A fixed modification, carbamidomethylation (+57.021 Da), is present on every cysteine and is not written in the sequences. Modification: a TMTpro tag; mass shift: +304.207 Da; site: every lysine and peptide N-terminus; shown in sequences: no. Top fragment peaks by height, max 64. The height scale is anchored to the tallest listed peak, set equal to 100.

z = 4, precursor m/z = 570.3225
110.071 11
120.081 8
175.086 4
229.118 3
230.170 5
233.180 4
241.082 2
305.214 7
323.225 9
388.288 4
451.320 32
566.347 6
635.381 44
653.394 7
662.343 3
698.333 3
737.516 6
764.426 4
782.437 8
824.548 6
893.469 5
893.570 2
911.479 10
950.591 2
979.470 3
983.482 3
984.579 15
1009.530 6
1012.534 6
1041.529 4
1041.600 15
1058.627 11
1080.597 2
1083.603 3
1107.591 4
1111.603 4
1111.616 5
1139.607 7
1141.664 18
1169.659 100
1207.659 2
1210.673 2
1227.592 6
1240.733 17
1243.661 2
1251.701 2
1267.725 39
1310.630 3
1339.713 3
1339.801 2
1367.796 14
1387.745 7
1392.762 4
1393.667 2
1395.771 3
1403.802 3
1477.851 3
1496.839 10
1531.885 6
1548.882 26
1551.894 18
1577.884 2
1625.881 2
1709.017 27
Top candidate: KSCGQVVEEW[+15.9949]K
Match probability: 90%
Also possible: n/a
Elemental formula: C82[13C]21H167N19[15N]6O29S | Backbone bonds with an ion: 9 of 10 | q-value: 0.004 | Protein's organism: Rattus norvegicus | Observed mass: 2277.261 Da
Peak annotations:
110.071 11 = ?
120.081 8 = ?
175.086 4 = ?
229.118 3 = ?
230.170 5 = ?
233.180 4 = ?
241.082 2 = ?
305.214 7 = tag ion
323.225 9 = ?
388.288 4 = ?
451.320 32 = y(1)
566.347 6 = ?
635.381 44 = y(2)-H2O
653.394 7 = y(2)
662.343 3 = ?
698.333 3 = ?
737.516 6 = b(1)
764.426 4 = y(3)-H2O
782.437 8 = y(3)
824.548 6 = b(2)
893.469 5 = y(4)-H2O
893.570 2 = ?
911.479 10 = y(4)
950.591 2 = ?
979.470 3 = ?
983.482 3 = ?
984.579 15 = b(3)
1009.530 6 = ?
1012.534 6 = ?
1041.529 4 = ?
1041.600 15 = b(4)
1058.627 11 = ?
1080.597 2 = ?
1083.603 3 = ?
1107.591 4 = ?
1111.603 4 = ?
1111.616 5 = ?
1139.607 7 = ?
1141.664 18 = a(5)
1169.659 100 = b(5)
1207.659 2 = ?
1210.673 2 = ?
1227.592 6 = ?
1240.733 17 = ?
1243.661 2 = ?
1251.701 2 = b(6)-NH3
1267.725 39 = ?
1310.630 3 = ?
1339.713 3 = ?
1339.801 2 = a(7)
1367.796 14 = b(7)
1387.745 7 = ?
1392.762 4 = ?
1393.667 2 = ?
1395.771 3 = ?
1403.802 3 = ?
1477.851 3 = ?
1496.839 10 = b(8)
1531.885 6 = ?
1548.882 26 = ?
1551.894 18 = ?
1577.884 2 = ?
1625.881 2 = b(9)
1709.017 27 = ?

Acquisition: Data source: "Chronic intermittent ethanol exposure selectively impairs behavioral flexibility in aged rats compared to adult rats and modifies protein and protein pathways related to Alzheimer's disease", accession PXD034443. In terms of species, the sample is from Rattus norvegicus. The sample: material: hippocampus; time: aged (70 weeks old at start); tmt mix: ethanol gavage and water gavage rats; fraction: 6. Proteolysis: trypsin. Measurements were performed with Q Exactive HF as the instrument.